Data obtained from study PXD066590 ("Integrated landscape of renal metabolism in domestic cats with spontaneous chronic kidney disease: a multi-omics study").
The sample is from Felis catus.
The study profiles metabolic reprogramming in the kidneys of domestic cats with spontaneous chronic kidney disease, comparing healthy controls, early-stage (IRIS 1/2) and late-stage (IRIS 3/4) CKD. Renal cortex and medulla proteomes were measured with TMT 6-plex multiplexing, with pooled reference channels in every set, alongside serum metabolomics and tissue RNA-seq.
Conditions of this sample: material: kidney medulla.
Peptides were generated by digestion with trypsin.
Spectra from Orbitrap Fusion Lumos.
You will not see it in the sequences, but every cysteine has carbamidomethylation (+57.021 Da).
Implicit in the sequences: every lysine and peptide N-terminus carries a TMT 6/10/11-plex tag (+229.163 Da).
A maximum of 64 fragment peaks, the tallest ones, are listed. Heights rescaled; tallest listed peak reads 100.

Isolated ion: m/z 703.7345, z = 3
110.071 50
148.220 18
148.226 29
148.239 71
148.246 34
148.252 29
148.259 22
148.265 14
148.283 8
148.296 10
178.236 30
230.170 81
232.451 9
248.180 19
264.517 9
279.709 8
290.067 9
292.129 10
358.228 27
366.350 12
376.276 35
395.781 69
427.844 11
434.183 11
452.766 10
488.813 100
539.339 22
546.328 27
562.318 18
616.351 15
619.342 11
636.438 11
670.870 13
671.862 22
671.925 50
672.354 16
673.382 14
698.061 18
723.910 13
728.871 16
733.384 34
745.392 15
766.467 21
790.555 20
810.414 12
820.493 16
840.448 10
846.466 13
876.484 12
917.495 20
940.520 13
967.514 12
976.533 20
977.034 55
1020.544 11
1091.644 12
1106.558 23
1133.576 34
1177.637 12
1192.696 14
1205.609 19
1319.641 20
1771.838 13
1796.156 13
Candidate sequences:
* QGFGNIATN(deam)ADGKK	firm
PTMs: deamidation on N9
Theoretical neutral mass: 2108.1835 Da
Mass error: -0.8 ppm
Matched intensity: 39%
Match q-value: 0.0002
Protein match: Fibrinogen beta chain (FGB, A0ABI7Z0Z5)
Residues: 341-354
Taxon: Felis catus
Observed mass: 2108.182 Da
Residues the ladder does not order: G2-F3, A10-D11, G12-K13
Fragment annotation: 376.276 (y1) | 790.555 (y3) | 395.781 (y3++) | 488.813 (y5++) | 1091.644 (y6) | 546.328 (y6++) | 1192.696 (y7) | 876.484 (y13++) | 358.228 (b1) | 562.318 (b3) | 619.342 (b4) | 733.384 (b5) | 846.466 (b6) | 917.495 (b7) | 1133.576 (b9) | 1319.641 (b11) | 698.061 (precursor-NH3+++) | 230.170 (whole tag)